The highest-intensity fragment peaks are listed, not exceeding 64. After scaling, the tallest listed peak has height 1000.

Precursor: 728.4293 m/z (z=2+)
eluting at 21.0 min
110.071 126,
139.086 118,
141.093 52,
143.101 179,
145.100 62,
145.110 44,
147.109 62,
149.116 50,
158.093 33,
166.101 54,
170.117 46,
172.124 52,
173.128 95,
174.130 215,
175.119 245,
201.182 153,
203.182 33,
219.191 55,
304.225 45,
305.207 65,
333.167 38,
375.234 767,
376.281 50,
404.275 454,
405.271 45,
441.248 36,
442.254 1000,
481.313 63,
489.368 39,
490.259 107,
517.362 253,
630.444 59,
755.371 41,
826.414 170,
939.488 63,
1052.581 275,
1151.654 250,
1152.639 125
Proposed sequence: (+304.21)-VLIAAHGN(+0.98)SLR
Posterior probability: 99%
Other candidates: none in contention
Modified residues: an iTRAQ 8-plex tag on the N-terminus and deamidation on N8; Formula: C57[13C]7H110N19[15N]O18; Calculated monoisotopic mass: 1454.8512 Da; Explained intensity: 48%; Backbone bonds with an ion: 7 of 10; Residues the ladder does not order: A5-G7, S9-L10
Peak identities:
110.071 126 [imm. H],
139.086 118 [none],
141.093 52 [none],
143.101 179 [none],
145.100 62 [none],
145.110 44 [none],
147.109 62 [none],
149.116 50 [none],
158.093 33 [y1-NH3],
166.101 54 [none],
170.117 46 [none],
172.124 52 [none],
173.128 95 [none],
174.130 215 [none],
175.119 245 [y1],
201.182 153 [none],
203.182 33 [none],
219.191 55 [none],
304.225 45 [none],
305.207 65 [none],
333.167 38 [none],
375.234 767 [y3],
376.281 50 [a1],
404.275 454 [b1],
405.271 45 [none],
441.248 36 [none],
442.254 1000 [none],
481.313 63 [none],
489.368 39 [a2],
490.259 107 [y4],
517.362 253 [b2],
630.444 59 [b3],
755.371 41 [y7],
826.414 170 [y8],
939.488 63 [y9],
1052.581 275 [y10],
1151.654 250 [none],
1152.639 125 [none]

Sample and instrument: The peptides result from digestion with trypsin. Data acquired on Q Exactive.